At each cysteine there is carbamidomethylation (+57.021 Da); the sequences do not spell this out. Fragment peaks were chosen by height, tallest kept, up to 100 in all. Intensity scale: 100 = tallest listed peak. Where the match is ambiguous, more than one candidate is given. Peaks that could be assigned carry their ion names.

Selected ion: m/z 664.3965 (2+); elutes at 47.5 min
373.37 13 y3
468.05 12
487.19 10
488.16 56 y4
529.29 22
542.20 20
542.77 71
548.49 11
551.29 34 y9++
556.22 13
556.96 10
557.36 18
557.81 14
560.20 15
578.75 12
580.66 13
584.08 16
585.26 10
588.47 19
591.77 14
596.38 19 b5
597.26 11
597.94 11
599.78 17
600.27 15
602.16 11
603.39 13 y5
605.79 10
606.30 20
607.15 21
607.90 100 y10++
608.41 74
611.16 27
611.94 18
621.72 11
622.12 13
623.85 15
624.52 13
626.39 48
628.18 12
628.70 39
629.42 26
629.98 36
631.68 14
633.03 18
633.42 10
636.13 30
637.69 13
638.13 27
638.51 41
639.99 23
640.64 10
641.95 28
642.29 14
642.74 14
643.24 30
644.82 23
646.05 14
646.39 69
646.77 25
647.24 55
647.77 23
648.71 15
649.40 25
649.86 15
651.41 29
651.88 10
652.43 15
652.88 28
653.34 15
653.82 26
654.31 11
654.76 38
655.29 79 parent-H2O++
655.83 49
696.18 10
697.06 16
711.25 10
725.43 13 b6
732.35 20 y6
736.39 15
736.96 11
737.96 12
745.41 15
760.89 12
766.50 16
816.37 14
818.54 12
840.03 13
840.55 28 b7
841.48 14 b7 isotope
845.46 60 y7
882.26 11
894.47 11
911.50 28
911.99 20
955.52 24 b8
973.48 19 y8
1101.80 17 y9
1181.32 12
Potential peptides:
  LIQKLEDDILK: very strong
Chemical formula: C60H106N14O19; Explained intensity: 23%

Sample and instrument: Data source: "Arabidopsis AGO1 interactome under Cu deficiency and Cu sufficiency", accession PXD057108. Sample: Arabidopsis thaliana. The sample: strain: Col-0; material: seedlings; time: 12 days growth; extract: Strep-Tactin affinity purification of TST-AGO1 complexes. Enzyme used for proteolysis: trypsin. Spectra were acquired by CID fragmentation; the instrument was Orbitrap Fusion. Fragments were measured at unit resolution, so match them within 0.5 m/z.